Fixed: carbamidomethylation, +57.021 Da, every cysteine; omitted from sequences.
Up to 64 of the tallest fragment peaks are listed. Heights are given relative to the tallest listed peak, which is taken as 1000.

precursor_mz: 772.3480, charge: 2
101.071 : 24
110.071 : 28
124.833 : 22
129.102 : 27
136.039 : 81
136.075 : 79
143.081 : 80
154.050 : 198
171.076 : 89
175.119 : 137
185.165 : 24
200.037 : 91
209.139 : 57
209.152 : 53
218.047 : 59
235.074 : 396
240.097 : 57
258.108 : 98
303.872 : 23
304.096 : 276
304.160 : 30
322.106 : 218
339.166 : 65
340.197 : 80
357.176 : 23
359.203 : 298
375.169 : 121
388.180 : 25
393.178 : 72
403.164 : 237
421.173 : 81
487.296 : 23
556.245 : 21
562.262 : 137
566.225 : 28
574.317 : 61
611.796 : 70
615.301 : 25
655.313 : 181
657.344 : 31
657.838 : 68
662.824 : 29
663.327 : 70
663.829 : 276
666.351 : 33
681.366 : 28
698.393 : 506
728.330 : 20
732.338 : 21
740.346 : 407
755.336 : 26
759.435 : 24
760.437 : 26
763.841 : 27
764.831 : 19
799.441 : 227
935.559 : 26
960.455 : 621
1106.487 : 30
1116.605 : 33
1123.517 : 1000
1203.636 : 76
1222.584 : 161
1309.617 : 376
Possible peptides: no peptide assigned
Measured neutral mass: 1542.681 Da

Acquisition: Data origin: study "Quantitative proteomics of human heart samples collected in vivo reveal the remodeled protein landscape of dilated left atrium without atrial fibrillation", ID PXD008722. The sample analysed here came from Homo sapiens. Sample conditions: material: right atrium biopsy; clinical group: mitral valve regurgitation; fraction: 7. The proteins underwent trypsin digestion. Tandem mass spectra were obtained on Q Exactive by means of HCD fragmentation.